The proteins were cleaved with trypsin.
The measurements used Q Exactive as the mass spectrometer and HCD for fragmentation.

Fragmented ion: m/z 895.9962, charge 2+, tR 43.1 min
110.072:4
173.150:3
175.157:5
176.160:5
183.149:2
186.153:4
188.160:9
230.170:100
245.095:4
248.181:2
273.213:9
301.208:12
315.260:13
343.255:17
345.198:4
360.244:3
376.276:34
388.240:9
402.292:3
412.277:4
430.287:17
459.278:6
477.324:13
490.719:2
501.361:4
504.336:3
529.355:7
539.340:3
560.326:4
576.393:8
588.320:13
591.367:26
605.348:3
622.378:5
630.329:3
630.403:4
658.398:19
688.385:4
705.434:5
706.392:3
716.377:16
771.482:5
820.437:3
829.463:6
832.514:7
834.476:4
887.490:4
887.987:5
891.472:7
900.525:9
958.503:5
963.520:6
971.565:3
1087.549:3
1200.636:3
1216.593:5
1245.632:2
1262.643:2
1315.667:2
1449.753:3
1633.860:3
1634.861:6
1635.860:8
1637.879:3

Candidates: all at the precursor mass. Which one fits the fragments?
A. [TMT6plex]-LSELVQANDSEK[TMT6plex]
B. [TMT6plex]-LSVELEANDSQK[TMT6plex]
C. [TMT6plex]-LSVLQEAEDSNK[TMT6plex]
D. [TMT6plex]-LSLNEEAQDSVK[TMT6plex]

[TMT6plex]-LSVELEANDSQK[TMT6plex], listed as B. Matched b and y ions by option: 4 for A, 15 for B, 5 for C and 3 for D.

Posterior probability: 0.99
Annotated peaks: 376.276 -> y1 | 504.336 -> y2 | 591.367 -> y3 | 706.392 -> y4 | 820.437 -> y5 | 891.472 -> y6 | 1262.643 -> y9 | 343.255 -> b1 | 430.287 -> b2 | 529.355 -> b3 | 658.398 -> b4 | 771.482 -> b5 | 900.525 -> b6 | 971.565 -> b7 | 1200.636 -> b9 | 688.385 -> y4-H2O | 412.277 -> b2-H2O | 315.260 -> a1 | 402.292 -> a2 | 501.361 -> a3 | 630.403 -> a4 | 887.490 -> parent-NH3++ | 230.170 -> intact tag | 887.987 -> parent-NH3++ iso1